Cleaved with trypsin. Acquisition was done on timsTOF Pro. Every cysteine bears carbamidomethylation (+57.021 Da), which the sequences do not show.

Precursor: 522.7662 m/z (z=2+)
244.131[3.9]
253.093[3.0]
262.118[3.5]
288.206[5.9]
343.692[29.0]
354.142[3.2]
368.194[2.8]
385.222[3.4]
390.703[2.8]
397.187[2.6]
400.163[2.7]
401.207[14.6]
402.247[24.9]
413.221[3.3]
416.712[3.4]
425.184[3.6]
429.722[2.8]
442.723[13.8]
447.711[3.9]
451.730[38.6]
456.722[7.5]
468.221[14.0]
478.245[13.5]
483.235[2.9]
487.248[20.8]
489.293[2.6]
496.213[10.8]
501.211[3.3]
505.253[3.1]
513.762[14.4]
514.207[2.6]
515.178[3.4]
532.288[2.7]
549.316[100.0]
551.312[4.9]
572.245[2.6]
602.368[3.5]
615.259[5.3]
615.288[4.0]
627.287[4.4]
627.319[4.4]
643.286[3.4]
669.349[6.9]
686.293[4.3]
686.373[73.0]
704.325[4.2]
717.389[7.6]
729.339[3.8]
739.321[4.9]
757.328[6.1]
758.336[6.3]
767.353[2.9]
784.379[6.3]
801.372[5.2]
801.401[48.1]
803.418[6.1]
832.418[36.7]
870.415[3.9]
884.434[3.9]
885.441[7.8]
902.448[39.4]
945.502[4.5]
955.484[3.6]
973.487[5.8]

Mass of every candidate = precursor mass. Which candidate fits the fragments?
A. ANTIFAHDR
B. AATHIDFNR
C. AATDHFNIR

Option: C; peptide: AATDHFNIR. Matched b and y ions: 3 for A, 8 for B and 16 for C.

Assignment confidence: 0.99
Ions assigned: 288.206: y(2) +IR, 402.247: y(3) +N, 549.316: y(4) +F, 686.373: y(5) +H, 343.692: y(5)++, 801.401: y(6) +D, 401.207: y(6)++, 902.448: y(7) +T, 451.730: y(7)++, 973.487: y(8) +A, 487.248: y(8)++, 244.131: b(3) +AAT, 496.213: b(5) +DH, 643.286: b(6) +F, 757.328: b(7) +N, 870.415: b(8) +I, 385.222: y(3)-NH3, 532.288: y(4)-NH3, 669.349: y(5)-NH3, 784.379: y(6)-NH3, 884.434: y(7)-H2O, 442.723: y(7)-H2O++, 955.484: y(8)-H2O, 478.245: y(8)-H2O++, 739.321: b(7)-H2O, 468.221: a(5), 615.288: a(6), 729.339: a(7), 513.762: p-H2O++, 253.093: int(DH), 262.118: int(FN), 354.142: int(TDH), 400.163: int(DHF), 501.211: int(TDHF), 514.207: int(DHFN)